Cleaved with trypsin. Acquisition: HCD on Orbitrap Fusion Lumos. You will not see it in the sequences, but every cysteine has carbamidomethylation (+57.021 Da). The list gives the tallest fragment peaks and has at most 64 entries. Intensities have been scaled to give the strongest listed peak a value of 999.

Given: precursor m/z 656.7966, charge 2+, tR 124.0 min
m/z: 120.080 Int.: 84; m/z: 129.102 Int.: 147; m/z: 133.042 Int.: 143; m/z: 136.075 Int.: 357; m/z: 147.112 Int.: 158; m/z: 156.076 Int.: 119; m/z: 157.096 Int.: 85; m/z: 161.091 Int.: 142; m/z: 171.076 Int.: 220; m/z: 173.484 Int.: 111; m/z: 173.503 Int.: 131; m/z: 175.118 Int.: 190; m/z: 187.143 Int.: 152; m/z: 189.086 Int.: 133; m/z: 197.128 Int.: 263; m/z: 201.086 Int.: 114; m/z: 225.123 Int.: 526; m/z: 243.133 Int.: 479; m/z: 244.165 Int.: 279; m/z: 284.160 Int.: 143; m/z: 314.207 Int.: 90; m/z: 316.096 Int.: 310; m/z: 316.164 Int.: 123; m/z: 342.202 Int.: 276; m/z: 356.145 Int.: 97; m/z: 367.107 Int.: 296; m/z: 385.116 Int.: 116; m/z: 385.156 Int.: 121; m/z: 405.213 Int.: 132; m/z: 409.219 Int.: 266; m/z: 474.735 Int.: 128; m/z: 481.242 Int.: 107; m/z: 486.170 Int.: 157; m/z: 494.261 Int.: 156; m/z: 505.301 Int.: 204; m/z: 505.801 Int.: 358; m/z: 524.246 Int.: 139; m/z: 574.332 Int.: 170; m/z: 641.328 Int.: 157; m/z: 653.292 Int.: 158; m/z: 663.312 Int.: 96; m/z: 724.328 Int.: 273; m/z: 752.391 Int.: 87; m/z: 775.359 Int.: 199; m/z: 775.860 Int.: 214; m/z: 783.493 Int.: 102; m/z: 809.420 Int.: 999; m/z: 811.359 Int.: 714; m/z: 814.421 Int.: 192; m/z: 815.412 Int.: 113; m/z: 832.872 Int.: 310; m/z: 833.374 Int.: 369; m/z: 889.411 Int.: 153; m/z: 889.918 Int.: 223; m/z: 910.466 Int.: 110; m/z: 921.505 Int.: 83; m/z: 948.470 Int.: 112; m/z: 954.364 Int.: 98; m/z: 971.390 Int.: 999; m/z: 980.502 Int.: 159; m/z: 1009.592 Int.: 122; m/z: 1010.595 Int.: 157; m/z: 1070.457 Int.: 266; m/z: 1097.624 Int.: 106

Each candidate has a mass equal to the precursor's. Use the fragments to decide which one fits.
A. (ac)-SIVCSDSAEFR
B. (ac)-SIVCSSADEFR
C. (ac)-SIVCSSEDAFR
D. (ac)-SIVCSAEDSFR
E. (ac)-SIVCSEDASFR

Option D, (ac)-SIVCSAEDSFR. A count of matched b and y ions gives 7 for A, 7 for B, 7 for C, 10 for D and 8 for E.

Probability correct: 0.99
Ion assignments:
y_1+	175.118
y_3+	409.219
y_4+	524.246
y_5+	653.292
y_6+	724.328
y_7+	811.359
y_8+	971.390
y_9+	1070.457
b_2+	243.133
b_3+	342.202
y_8-NH3+	954.364
b_2-H2O+	225.123
a_3+	314.207
imm F	120.080
imm C(cam)	133.042